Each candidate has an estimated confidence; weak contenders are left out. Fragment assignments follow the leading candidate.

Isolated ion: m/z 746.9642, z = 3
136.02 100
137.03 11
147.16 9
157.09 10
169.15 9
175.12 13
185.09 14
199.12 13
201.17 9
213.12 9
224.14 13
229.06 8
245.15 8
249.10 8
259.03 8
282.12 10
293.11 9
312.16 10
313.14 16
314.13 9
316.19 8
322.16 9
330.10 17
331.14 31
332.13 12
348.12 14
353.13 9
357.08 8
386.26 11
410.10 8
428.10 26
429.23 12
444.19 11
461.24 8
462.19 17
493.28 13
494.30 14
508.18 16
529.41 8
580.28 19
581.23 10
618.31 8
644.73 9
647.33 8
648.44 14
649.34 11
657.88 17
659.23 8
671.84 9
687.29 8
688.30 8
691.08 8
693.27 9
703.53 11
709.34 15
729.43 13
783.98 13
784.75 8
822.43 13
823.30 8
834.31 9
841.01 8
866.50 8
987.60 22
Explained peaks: no assignments
Call: unidentified
Observed mass: 2237.871 Da

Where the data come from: Sample from Mus musculus. The instrument was Orbitrap Fusion Lumos. The fragment scans are low resolution (about ±0.5 m/z).